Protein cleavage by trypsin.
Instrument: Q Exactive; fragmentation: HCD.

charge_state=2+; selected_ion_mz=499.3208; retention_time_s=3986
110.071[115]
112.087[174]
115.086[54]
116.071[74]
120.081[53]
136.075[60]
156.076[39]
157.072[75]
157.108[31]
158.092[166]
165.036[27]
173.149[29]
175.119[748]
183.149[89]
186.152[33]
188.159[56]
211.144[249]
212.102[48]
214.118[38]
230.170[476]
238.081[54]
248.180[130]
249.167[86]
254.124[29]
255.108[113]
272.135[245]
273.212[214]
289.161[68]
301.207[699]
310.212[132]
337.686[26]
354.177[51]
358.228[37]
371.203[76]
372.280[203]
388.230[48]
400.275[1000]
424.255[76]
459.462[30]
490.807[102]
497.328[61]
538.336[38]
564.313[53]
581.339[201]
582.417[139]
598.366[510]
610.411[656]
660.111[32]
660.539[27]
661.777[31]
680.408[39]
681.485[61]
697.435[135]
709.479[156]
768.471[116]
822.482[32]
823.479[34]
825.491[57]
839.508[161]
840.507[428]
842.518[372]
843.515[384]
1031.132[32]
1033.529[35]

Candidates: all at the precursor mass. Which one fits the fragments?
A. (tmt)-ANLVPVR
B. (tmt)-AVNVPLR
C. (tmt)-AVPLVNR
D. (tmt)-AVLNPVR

Choose C, (tmt)-AVPLVNR. The b and y ions that match come to 3 for A, 5 for B, 10 for C and 5 for D.

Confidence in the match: 99%
Marked peaks: 112.087 is imm. R-NH3, 157.108 is y(1)-H2O, 158.092 is y(1)-NH3, 175.119 is y(1), 183.149 is internal PL-CO, 211.144 is internal PL, 214.118 is internal VN, 230.170 is whole tag, 272.135 is y(2)-NH3, 273.212 is a(1), 289.161 is y(2), 301.207 is b(1), 310.212 is internal VPL, 371.203 is y(3)-NH3, 372.280 is a(2), 388.230 is y(3), 400.275 is b(2), 424.255 is internal PLVN, 490.807 is precursor-NH3^2+, 497.328 is b(3), 581.339 is y(5)-NH3, 582.417 is a(4), 598.366 is y(5), 610.411 is b(4), 680.408 is y(6)-NH3, 681.485 is a(5), 697.435 is y(6), 709.479 is b(5)